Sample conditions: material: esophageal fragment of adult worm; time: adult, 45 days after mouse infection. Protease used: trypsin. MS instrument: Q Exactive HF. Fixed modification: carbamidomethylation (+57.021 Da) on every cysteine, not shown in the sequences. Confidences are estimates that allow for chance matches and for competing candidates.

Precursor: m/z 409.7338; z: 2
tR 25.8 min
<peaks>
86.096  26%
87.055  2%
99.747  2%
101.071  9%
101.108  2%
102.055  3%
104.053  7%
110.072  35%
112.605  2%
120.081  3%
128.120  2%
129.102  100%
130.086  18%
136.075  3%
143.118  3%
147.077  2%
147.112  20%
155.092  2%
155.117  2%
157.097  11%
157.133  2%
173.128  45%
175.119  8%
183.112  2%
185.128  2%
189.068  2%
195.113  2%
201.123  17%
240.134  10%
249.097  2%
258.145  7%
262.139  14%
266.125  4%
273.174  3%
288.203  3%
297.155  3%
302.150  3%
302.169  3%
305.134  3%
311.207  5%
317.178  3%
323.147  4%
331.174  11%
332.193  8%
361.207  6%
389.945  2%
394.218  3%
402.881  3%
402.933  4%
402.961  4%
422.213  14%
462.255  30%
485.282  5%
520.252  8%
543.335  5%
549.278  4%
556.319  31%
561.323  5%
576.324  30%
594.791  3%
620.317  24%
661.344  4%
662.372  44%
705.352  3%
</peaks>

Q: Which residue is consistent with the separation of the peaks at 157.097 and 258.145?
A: The step is 101.048; threonine (T) has residue mass 101.048 and matches it.

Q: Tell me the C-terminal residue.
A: Lysine [K].

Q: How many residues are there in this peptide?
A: It has 8 residues.

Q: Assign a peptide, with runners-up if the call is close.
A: GVTVTVDK
ID confidence: high

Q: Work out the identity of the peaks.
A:
ion	m/z
K immonium	101.108
a2	129.102
y1-NH3	130.086
y1	147.112
b2	157.097
int VT-CO	173.128
int VT-H2O	183.112
int VT	201.123
b3-H2O	240.134
b3	258.145
y2	262.139
int TVT	302.169
y3	361.207
y4	462.255
y5	561.323
y6	662.372

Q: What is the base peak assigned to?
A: The annotation at m/z 129.102 is a2, which stands for the first 2 residues (GV), charge 1+, minus CO.

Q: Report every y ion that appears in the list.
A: y1, y2, y3, y4, y5 and y6.